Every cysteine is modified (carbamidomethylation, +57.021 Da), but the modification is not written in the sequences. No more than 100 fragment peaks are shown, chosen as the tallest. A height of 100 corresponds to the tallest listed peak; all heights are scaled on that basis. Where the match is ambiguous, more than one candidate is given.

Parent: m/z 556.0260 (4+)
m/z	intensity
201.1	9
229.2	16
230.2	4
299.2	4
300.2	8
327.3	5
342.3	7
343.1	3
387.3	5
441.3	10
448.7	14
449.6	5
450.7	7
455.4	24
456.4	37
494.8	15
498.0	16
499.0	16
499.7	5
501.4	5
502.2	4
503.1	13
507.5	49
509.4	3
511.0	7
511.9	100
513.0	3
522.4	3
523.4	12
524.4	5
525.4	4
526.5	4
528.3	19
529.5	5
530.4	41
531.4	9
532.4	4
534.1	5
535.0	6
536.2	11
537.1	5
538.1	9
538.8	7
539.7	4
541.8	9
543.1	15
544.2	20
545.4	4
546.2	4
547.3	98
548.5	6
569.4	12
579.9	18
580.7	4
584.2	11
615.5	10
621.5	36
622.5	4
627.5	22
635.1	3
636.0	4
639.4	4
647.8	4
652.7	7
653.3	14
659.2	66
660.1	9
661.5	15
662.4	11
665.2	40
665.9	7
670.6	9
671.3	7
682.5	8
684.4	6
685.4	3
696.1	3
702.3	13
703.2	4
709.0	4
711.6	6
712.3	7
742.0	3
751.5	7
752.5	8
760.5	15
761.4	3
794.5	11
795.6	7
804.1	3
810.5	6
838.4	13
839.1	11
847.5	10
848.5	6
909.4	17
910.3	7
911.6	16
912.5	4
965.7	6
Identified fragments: {"y5": 653.3, "y8++": 448.7, "y9++": 530.4, "y10++": 579.9, "y11++": 661.5, "y13++": 760.5, "y13+++": 507.5, "y15++": 847.5, "y16+++": 627.5, "y17+++": 665.2, "b2": 229.2, "b3": 342.3, "b4": 528.3, "b5": 615.5, "b6": 702.3, "b6-H2O": 684.4, "b9-H2O++": 523.4, "a2": 201.1, "b4 iso1": 529.5, "b6-H2O iso1": 685.4, "b6 iso1": 703.2}
Likeliest peptide: VELWSSPTYVYSVGFHHGR [confident]
Modifications: none
Calculated monoisotopic mass: 2220.0752 Da
Precursor error: -0.2 ppm
Cleavages seen: 10 of 18
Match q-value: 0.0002
Taxon: Ceratopteris richardii
Residues whose order the peaks leave open: V1-E2, P7-T8, S12-G14, F15-R19

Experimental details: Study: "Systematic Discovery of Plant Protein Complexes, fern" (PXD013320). The sample analysed here came from Ceratopteris richardii. Experimental condition: run type: fraction series; material: frond extract; extract: native extract, size exclusion chromatography. Proteins were proteolysed with trypsin. Data acquired on Orbitrap Fusion. Fragment m/z values are accurate only to about 0.5.